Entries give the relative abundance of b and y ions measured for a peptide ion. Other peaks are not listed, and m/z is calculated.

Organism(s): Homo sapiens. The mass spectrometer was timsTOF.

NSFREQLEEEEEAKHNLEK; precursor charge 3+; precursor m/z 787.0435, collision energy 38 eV
505.252 : 999 b4;
640.341 : 756 y5;
678.326 : 794 y11++;
762.353 : 922 b6;
768.436 : 538 y6;
863.418 : 897 y14++;
875.437 : 743 b7;
928.924 : 807 b15++;
968.516 : 448 y8;
1004.480 : 410 b8;
1133.522 : 563 b9;
1355.644 : 154 y11

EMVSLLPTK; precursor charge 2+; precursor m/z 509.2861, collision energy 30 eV
248.160 : 705 y2;
261.090 : 283 b2;
345.213 : 999 y3;
447.191 : 265 b4;
458.297 : 741 y4;
571.381 : 372 y5;
658.413 : 598 y6;
757.482 : 580 y7;
888.522 : 261 y8

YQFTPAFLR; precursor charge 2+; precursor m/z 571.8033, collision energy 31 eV
292.129 : 291 b2;
435.271 : 269 y3;
439.198 : 255 b3;
603.361 : 999 y5;
704.409 : 367 y6;
851.477 : 788 y7;
968.488 : 233 b8

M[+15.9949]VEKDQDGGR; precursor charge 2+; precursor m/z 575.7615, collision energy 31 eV
404.189 : 601 y4;
532.247 : 407 y5;
647.274 : 407 y6;
747.334 : 562 b6;
775.369 : 601 y7;
862.361 : 437 b7;
904.412 : 999 y8

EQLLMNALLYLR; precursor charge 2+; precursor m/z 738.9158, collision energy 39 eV
258.108 : 614 b2;
371.193 : 315 b3;
451.266 : 695 y3;
484.277 : 320 b4;
564.350 : 581 y4;
615.317 : 386 b5;
677.434 : 739 y5;
748.472 : 505 y6;
800.397 : 244 b7;
862.515 : 787 y7;
913.481 : 413 b8;
993.555 : 679 y8;
1026.565 : 206 b9;
1106.639 : 999 y9;
1219.723 : 168 y10

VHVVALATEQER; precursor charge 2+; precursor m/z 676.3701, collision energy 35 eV
336.203 : 405 b3;
619.393 : 784 b6;
662.310 : 455 y5;
733.348 : 771 y6;
846.432 : 645 y7;
917.469 : 999 y8;
1016.537 : 670 y9;
1115.605 : 557 y10

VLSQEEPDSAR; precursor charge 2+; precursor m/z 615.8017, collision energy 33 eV
333.188 : 544 y3;
428.250 : 166 b4;
448.215 : 327 y4;
545.268 : 999 y5;
557.293 : 279 b5;
674.310 : 137 y6;
783.388 : 99 b7;
803.353 : 402 y7;
898.415 : 204 b8;
931.412 : 260 y8;
1018.444 : 786 y9;
1131.528 : 251 y10

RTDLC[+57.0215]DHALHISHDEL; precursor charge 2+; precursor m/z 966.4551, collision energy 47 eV
513.230 : 476 y4;
600.262 : 449 y5;
713.346 : 999 y6;
761.325 : 309 b6;
850.405 : 436 y7;
898.384 : 181 b7;
963.489 : 80 y8;
969.421 : 369 b8;
1082.505 : 375 b9;
1171.585 : 121 y10;
1219.564 : 67 b10;
1332.648 : 121 b11

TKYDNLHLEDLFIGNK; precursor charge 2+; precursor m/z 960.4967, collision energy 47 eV
318.177 : 999 y3;
393.213 : 428 b3;
508.240 : 877 b4;
735.367 : 836 b6;
806.441 : 255 y7;
1048.567 : 816 y9;
1185.626 : 428 y10;
1229.580 : 652 b10

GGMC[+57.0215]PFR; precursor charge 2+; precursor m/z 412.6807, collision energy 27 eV
246.091 : 136 b3;
322.187 : 147 y2;
419.240 : 901 y3;
579.271 : 999 y4;
650.242 : 164 b6;
710.311 : 50 y5;
767.333 : 45 y6

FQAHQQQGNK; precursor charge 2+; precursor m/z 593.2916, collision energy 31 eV
276.134 : 674 b2;
318.177 : 476 y3;
347.171 : 602 b3;
484.230 : 468 b4;
574.294 : 452 y5;
612.289 : 626 b5;
702.353 : 555 y6;
740.347 : 380 b6;
839.412 : 761 y7;
868.406 : 389 b7;
910.449 : 999 y8;
1038.508 : 214 y9

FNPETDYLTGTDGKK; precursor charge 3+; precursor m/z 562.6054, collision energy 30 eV
262.119 : 711 b2;
275.208 : 647 y2;
332.229 : 378 y3;
353.690 : 743 y7++;
548.304 : 295 y5;
605.325 : 570 y6;
664.322 : 307 y12++;
706.373 : 941 y7;
712.849 : 999 y13++;
819.457 : 570 y8;
867.352 : 327 b7;
980.436 : 211 b8;
982.520 : 218 y9;
1198.595 : 154 y11;
1327.638 : 224 y12